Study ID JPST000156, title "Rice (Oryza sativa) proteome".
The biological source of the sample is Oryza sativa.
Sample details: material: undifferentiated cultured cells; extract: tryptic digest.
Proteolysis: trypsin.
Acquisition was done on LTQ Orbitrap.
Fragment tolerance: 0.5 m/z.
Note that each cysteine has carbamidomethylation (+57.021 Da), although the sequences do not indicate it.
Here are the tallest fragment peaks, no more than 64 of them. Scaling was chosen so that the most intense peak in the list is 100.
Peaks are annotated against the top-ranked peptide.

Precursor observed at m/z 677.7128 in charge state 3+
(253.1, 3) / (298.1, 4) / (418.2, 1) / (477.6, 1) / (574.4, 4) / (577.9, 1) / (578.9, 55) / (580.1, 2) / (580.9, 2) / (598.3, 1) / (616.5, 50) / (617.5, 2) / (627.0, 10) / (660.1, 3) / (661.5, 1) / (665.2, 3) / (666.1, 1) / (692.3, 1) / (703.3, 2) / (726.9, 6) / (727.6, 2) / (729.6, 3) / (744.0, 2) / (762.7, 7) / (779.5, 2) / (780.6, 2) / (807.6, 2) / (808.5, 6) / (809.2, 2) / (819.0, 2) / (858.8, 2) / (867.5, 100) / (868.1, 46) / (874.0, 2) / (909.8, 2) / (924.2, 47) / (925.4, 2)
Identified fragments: {"867.5": "y16++", "578.9": "y16+++", "616.5": "y17+++", "924.2": "y17++", "627.0": "y11++", "762.7": "y14++", "726.9": "y13++", "574.4": "y5", "298.1": "b3", "729.6": "b14++", "665.2": "b13++"}
Best hit: AILPIALSGLEHLEGVNER (99%)
Modified residues: none
Error: +0.3 ppm
Matched intensity: 75%
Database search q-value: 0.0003
Neutral mass: 2030.117 Da